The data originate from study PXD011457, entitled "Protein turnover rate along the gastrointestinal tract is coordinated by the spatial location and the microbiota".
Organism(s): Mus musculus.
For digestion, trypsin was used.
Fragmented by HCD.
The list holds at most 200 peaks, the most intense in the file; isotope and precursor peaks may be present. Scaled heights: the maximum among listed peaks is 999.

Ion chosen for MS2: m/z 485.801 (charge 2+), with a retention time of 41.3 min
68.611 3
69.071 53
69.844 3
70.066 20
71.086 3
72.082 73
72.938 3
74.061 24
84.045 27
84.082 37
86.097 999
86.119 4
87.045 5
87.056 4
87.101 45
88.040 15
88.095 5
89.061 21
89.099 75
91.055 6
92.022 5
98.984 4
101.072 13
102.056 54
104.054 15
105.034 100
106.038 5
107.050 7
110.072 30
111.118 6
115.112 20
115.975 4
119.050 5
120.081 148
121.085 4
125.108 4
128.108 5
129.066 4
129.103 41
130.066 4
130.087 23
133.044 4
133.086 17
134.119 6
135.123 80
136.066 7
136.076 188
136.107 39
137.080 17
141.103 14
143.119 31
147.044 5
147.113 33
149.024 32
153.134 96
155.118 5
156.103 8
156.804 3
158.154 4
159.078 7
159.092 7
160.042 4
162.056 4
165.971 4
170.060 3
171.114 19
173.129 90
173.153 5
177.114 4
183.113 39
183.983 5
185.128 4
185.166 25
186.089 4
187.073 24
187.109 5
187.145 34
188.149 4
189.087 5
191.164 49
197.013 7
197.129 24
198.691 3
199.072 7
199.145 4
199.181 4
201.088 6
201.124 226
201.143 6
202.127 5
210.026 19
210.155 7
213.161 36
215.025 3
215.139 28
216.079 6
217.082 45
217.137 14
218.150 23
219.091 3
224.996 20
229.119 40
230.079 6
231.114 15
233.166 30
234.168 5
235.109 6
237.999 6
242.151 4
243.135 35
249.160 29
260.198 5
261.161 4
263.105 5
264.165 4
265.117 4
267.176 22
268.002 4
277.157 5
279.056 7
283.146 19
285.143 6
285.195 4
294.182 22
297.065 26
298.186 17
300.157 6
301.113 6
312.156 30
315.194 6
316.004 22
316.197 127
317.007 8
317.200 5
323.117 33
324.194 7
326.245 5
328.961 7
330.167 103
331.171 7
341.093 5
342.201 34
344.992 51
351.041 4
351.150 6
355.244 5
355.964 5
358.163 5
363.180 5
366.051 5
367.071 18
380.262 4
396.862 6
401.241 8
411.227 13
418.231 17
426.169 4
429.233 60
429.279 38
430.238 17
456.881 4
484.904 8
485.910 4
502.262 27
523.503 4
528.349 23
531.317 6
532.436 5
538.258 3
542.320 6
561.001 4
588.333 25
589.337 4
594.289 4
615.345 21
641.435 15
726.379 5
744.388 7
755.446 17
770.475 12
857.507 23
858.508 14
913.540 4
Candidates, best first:
#1 LELSVLYK(+6.02) [65%]
#2 LESLVLYK(+6.02) [20%]
#3 anything else [15%]
Two adjacent residues could be the other way round.
Neutral mass: 969.587 Da
Ions assigned for the first candidate: [(72.082, "Imm-V"), (84.045, "Imm-E-H2O"), (86.097, "Imm-L/I"), (102.056, "Imm-E"), (135.123, "y1-H2O"), (136.076, "Imm-Y"), (136.107, "y1-NH3"), (137.080, "Imm-Y M+1"), (153.134, "y1"), (173.129, "internal LS-CO"), (183.113, "internal LS-H2O"), (185.166, "internal VL-CO"), (187.109, "internal SV"), (201.124, "internal LS"), (202.127, "internal LS M+1"), (213.161, "internal VL"), (215.139, "a2"), (243.135, "b2"), (249.160, "internal LY-CO"), (277.157, "internal LY"), (298.186, "y2-H2O"), (312.156, "internal ELS-H2O"), (316.197, "y2"), (317.200, "y2 M+1"), (330.167, "internal ELS"), (331.171, "internal ELS M+1"), (429.233, "internal ELSV"), (429.279, "y3"), (430.238, "internal ELSV M+1"), (528.349, "y4"), (542.320, "b5"), (857.507, "y7"), (858.508, "y7 M+1")]